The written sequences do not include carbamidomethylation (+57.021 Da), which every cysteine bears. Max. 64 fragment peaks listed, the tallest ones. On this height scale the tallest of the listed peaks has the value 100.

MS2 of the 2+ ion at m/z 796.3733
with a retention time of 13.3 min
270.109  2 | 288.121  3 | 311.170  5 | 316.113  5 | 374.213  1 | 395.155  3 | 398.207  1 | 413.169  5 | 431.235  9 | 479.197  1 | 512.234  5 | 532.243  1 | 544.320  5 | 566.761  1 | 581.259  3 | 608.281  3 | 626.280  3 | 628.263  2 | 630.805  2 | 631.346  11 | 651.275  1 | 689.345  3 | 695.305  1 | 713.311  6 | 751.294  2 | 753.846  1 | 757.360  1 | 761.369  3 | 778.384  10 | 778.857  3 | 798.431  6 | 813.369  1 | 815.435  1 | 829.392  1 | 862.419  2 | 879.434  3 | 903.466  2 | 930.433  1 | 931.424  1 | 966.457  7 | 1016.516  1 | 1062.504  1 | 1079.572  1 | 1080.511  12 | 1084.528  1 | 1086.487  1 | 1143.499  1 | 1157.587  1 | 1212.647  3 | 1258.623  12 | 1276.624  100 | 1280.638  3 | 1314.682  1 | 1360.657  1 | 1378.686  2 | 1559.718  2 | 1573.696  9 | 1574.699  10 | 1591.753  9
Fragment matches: 288.121 -> a3+ | 311.170 -> internal-PVN | 316.113 -> b3+ | 374.213 -> y3+ | 395.155 -> b4-H2O+ | 413.169 -> b4+ | 431.235 -> y4+ | 512.234 -> b5+ | 532.243 -> y10-NH3++ | 544.320 -> y5+ | 626.280 -> b6+ | 631.346 -> y6+ | 689.345 -> y13++ | 695.305 -> b7-H2O+ | 713.311 -> b7+ | 761.369 -> y7-NH3+ | 778.384 -> y7+ | 815.435 -> y8-CH4SO+ | 862.419 -> y8-NH3+ | 879.434 -> y8+ | 966.457 -> y9+ | 1016.516 -> y10-CH4SO+ | 1062.504 -> y10-H2O+ | 1080.511 -> y10+ | 1143.499 -> b11-H2O+ | 1258.623 -> y12-H2O+ | 1276.624 -> y12+ | 1360.657 -> y13-NH3+
Rank 1: [+27.9949]-GETPVNSTM[+15.9949]SIGQAR
Reliability: 0.90
Not ruled out: none close
Molecular formula: C63H106N20O26S
Mass error: +0.8 ppm
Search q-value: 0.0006
Taxon: Mus musculus
Measured neutral mass: 1590.732 Da
Order not shown by the fragments: G1-E2, Q13-R15

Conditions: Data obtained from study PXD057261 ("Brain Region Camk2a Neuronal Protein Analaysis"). Species sampled: Mus musculus. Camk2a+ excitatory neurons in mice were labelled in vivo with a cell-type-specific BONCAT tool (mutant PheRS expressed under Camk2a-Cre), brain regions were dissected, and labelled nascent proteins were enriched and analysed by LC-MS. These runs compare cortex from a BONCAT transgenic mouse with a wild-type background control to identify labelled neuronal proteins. Recorded for this sample: extract: BONCAT-labelled protein enrichment (DBCO beads). Protein digestion was performed with trypsin. The spectra were recorded on timsTOF Pro.